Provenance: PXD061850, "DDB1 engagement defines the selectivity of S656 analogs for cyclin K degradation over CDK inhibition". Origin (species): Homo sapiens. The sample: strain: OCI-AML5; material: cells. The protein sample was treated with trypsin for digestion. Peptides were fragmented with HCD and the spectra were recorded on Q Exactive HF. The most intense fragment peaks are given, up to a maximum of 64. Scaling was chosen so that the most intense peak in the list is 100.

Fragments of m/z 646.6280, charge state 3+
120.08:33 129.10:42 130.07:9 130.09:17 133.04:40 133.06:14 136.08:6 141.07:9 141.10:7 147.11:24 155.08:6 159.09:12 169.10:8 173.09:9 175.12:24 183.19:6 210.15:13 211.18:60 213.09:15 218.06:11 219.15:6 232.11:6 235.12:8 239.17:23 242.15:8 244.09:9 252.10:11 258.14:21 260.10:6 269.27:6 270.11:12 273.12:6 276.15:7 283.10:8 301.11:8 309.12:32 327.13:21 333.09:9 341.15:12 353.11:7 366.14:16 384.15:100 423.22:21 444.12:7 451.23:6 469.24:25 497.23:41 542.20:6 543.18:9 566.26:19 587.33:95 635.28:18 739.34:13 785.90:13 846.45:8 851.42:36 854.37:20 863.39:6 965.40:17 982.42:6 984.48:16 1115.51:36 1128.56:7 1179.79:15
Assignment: [Delta:H(2)C(2)]-EGGGGISC[Carbamidomethyl]VLQDGC[Carbamidomethyl]VFEK
P(correct): 90%
Alternative assignments: none found
Theoretical neutral mass: 1936.8659 Da | Error: -1.9 ppm | Matched intensity: 54% | Bonds covered: 11 of 17 | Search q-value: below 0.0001 | Protein match: Oxygen-dependent coproporphyrinogen-III oxidase, mitochondrial (CPOX, P36551) | Order not fixed by the main ion series: E1-G2, S7-L10, G13-V15
Peaks accounted for: 384.15 b5; 129.10 y1-H2O; 497.23 b6; 133.04 imm(C(cam)); 120.08 imm(F); 309.12 b4-H2O; 469.24 a6; 147.11 y1; 258.14 y2-H2O; 423.22 y3; 327.13 b4; 854.37 y7; 566.26 b7-H2O; 965.40 y8-NH3; 130.09 y1-NH3; 366.14 b5-H2O; 213.09 b2; 739.34 y6; 270.11 b3; 218.06 int. GC[Carbamidomethyl]; 252.10 b3-H2O; 333.09 int. DGC[Carbamidomethyl]; 130.07 y2-NH3^2; 244.09 int. QD; 242.15 int. LQ; 301.11 int. QDG; 276.15 y2; 260.10 int. C[Carbamidomethyl]V; 863.39 y16^2; 982.42 y8; 232.11 int. C[Carbamidomethyl]V-CO